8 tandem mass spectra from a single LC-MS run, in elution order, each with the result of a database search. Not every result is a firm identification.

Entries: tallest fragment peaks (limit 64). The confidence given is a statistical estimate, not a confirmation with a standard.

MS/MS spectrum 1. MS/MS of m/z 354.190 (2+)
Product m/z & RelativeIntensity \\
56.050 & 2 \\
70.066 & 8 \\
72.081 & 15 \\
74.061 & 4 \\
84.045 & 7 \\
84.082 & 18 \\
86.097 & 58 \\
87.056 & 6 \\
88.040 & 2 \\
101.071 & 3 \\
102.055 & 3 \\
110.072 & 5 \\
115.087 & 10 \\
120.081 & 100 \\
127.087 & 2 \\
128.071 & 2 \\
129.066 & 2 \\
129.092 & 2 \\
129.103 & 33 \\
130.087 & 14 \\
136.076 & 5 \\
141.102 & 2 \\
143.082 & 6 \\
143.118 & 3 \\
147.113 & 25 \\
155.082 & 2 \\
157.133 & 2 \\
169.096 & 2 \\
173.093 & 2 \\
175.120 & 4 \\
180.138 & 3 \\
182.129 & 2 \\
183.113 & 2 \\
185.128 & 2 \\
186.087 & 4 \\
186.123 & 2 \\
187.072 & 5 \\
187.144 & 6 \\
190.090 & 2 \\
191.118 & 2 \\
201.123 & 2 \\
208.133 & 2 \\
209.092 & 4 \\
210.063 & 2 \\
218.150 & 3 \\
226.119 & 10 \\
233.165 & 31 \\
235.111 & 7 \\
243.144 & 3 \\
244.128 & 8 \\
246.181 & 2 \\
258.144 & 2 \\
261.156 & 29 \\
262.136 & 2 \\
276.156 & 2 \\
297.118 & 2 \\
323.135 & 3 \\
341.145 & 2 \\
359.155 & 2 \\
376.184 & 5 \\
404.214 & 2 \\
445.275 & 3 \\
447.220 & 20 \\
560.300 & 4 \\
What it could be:
* FIGEGGK 0.60
* another sequence or form 0.40
Precursor neutral mass: 706.365 Da
Marked peaks: immonium E-H2O at 84.045; immonium K-NH3 at 84.082; immonium L/I at 86.097; immonium E at 102.055; immonium F at 120.081; y_1-H2O at 129.103; y_1-NH3 at 130.087; y_1 at 147.113; y_2-H2O at 186.123; internal GE at 187.072; a_2 at 233.165; y_3-H2O at 243.144; y_3-NH3 at 244.128; b_2 at 261.156; b_4 at 447.220; y_6 at 560.300

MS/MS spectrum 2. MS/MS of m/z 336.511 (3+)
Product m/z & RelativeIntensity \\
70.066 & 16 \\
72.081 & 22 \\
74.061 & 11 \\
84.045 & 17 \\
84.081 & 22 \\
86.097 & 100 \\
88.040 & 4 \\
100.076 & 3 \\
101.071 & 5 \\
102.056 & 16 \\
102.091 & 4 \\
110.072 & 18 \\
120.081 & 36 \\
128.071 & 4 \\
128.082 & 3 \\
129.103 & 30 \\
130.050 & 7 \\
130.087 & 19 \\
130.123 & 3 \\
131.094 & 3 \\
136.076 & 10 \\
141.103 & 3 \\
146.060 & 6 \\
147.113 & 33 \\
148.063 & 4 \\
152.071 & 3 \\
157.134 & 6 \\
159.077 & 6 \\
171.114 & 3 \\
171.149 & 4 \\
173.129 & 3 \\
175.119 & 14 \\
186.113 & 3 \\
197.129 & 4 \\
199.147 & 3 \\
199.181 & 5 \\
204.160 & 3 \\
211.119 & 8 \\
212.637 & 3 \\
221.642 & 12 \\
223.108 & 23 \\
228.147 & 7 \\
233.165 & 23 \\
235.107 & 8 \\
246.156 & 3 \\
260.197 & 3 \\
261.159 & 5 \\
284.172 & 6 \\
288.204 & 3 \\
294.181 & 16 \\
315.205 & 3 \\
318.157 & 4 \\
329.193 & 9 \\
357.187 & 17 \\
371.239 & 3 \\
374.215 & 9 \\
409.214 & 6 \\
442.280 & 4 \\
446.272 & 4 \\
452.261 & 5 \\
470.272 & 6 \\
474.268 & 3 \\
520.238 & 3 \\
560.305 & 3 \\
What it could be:
* AREIEDFK 0.85
* another sequence or form 0.15
Formula: C44H70N12O15
Precursor neutral mass: 1006.511 Da
Order taken from the database: A1-R2
Marked peaks: y_1^2 at 74.061; immonium E-H2O at 84.045; immonium K-NH3 at 84.081; immonium L/I at 86.097; immonium D at 88.040; immonium E at 102.056; immonium F at 120.081; y_1-H2O at 129.103; y_1-NH3 at 130.087; y_1 at 147.113; b_2-NH3 at 211.119; b_2 at 228.147; y_2 at 294.181; a_3 at 329.193; b_3 at 357.187; y_3 at 409.214; a_4 at 442.280; b_4-H2O at 452.261; b_4 at 470.272; y_4-H2O at 520.238

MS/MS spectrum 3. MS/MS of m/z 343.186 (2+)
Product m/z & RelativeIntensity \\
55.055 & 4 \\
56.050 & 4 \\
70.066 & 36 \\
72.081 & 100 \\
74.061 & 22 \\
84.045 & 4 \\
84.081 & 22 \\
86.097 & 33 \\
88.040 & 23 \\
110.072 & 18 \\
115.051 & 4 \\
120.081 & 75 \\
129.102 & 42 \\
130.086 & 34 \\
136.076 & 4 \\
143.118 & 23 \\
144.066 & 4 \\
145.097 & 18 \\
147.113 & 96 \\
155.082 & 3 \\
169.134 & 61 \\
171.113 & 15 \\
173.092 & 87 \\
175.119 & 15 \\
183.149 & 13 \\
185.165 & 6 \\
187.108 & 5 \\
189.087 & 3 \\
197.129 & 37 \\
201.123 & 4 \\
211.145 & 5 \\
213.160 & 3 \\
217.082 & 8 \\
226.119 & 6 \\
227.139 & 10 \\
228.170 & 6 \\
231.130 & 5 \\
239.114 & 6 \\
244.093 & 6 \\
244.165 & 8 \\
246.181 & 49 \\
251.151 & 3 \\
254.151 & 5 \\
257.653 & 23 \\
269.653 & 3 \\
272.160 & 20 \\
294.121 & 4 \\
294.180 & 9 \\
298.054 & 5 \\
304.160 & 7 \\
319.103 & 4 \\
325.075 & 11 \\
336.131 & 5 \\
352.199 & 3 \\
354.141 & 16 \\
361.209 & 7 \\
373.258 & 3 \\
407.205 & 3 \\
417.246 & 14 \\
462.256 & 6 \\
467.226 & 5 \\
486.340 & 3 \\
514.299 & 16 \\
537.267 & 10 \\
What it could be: no confident match
Precursor neutral mass: 684.357 Da

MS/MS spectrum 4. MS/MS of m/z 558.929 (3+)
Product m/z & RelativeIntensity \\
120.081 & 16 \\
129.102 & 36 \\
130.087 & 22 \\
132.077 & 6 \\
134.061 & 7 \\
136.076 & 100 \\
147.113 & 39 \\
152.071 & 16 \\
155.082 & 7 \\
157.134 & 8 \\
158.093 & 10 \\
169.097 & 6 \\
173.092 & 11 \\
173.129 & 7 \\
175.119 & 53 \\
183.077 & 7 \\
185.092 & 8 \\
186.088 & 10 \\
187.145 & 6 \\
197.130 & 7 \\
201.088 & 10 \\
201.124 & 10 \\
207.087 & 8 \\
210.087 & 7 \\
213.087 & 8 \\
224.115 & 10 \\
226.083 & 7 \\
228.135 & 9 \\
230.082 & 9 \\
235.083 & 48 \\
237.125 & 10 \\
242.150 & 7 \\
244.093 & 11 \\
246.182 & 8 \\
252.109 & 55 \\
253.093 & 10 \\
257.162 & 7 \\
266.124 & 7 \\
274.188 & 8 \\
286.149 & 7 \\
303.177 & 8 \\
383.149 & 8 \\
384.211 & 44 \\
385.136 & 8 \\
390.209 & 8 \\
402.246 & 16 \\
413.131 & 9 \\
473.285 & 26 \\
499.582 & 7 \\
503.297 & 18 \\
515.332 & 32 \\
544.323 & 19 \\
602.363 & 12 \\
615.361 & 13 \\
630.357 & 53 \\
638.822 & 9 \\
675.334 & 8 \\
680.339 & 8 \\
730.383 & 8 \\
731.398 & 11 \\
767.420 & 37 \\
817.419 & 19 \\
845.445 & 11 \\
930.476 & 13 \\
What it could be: unassigned
Precursor neutral mass: 1673.765 Da

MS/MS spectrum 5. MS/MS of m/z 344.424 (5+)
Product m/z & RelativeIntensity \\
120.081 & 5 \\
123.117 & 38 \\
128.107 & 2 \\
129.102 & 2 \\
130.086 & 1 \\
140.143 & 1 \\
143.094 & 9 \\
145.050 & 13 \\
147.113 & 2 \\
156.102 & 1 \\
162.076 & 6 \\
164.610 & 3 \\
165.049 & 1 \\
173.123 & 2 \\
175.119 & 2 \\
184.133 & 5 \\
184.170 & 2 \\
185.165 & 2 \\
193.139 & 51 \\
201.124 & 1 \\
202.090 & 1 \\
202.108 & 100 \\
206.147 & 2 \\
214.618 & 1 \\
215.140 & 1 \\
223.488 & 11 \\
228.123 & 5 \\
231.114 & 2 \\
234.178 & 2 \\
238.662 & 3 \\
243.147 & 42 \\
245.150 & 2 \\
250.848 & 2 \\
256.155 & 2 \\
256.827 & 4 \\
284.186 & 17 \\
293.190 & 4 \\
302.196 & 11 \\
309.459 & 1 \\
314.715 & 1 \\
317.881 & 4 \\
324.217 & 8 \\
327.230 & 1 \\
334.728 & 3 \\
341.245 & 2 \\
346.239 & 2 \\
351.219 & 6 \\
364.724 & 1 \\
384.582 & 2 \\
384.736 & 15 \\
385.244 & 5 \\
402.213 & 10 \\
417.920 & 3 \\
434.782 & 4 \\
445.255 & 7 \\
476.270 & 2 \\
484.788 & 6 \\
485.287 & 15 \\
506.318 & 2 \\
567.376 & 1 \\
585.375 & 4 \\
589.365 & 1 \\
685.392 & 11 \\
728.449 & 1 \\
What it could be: no peptide assigned
Precursor neutral mass: 1717.084 Da

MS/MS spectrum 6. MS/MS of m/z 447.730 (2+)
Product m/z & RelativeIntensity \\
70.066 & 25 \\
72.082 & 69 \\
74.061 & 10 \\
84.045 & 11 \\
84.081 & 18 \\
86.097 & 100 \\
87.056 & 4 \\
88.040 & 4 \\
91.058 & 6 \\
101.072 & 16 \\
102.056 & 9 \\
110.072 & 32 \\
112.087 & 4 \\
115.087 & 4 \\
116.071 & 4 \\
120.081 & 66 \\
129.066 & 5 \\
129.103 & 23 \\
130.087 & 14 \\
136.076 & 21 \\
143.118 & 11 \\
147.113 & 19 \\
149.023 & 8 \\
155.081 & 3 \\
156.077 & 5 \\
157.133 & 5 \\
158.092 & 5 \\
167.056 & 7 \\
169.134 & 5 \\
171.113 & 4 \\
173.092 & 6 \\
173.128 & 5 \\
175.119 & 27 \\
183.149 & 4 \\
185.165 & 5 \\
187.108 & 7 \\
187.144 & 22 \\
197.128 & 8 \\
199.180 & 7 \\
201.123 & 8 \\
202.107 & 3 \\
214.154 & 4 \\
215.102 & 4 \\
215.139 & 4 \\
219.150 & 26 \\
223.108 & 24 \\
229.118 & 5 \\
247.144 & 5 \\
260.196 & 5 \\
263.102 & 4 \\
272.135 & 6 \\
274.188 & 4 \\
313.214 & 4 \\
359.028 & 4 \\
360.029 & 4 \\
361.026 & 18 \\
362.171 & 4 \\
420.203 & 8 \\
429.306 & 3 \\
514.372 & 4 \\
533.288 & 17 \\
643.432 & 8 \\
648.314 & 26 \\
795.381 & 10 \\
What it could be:
* VFDLMNR 0.75
* another sequence or form 0.25
Precursor neutral mass: 893.445 Da
Marked peaks: immonium V at 72.082; immonium L/I at 86.097; immonium N at 87.056; immonium D at 88.040; immonium R-NH3 at 112.087; immonium F at 120.081; y_1-NH3 at 158.092; y_1 at 175.119; internal DL-CO at 201.123; a_2 at 219.150; internal DL at 229.118; b_2 at 247.144; internal FD at 263.102; y_2-NH3 at 272.135; b_3 at 362.171; y_3 at 420.203; y_4 at 533.288; y_5 at 648.314; y_6 at 795.381

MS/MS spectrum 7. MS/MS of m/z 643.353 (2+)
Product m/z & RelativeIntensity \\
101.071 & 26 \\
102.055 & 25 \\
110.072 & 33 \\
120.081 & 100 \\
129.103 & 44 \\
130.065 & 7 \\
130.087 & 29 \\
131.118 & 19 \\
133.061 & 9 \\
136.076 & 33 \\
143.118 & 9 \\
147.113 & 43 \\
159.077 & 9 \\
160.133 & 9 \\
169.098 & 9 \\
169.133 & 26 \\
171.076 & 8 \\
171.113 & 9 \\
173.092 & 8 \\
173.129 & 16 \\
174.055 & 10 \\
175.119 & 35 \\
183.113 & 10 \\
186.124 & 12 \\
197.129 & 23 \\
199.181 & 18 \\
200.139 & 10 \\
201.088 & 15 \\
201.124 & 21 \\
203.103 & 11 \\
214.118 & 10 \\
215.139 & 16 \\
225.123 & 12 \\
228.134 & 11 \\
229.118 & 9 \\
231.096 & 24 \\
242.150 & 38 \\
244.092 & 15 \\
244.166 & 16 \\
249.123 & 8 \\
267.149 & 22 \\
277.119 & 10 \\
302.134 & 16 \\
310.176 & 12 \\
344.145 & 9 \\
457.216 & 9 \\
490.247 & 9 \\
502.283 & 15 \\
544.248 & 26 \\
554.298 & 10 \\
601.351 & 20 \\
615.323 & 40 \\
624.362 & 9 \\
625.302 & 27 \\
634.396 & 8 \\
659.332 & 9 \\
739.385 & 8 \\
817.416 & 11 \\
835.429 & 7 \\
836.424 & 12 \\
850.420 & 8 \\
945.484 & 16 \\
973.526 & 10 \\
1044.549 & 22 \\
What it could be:
* IQVQTDVPVMR 0.90
Formula: C55H96N16O17S
Precursor neutral mass: 1284.691 Da
Order taken from the database: I1-Q2, T5-D6, P8-M10
Marked peaks: immonium Q at 101.071; y_1 at 175.119; b_2-NH3 at 225.123; b_2 at 242.150; y_4 at 502.283; y_5 at 601.351; y_7 at 817.416; y_8 at 945.484; y_9 at 1044.549

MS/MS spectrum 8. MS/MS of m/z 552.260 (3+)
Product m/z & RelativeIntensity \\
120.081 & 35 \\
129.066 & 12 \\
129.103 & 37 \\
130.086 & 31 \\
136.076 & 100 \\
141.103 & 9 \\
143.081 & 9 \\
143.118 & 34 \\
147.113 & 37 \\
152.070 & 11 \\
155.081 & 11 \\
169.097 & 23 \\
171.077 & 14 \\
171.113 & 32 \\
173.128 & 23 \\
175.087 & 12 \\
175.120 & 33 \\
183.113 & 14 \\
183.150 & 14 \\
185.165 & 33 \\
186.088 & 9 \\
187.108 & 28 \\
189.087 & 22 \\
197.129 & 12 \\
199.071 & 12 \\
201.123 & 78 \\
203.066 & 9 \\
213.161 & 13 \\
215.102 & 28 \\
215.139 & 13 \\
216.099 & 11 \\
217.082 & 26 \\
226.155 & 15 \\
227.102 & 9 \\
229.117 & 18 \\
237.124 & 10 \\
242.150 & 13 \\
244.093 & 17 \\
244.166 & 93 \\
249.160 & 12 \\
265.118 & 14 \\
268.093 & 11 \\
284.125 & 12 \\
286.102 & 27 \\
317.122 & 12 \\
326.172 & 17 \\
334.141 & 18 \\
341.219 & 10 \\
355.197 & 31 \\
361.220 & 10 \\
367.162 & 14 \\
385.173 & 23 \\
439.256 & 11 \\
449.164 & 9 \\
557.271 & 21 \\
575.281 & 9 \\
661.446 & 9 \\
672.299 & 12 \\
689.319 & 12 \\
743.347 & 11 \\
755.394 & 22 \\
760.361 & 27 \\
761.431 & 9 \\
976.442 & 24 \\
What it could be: not identified
Precursor neutral mass: 1653.758 Da

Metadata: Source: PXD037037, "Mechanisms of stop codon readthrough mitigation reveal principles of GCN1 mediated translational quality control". Organisms in this study: Caenorhabditis elegans and Homo sapiens. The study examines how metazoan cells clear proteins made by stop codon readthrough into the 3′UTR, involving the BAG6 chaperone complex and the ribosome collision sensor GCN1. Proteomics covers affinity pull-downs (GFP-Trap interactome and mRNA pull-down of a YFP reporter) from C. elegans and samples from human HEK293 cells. For digestion, trypsin was used. Recorded with HCD fragmentation (instrument: Q Exactive HF).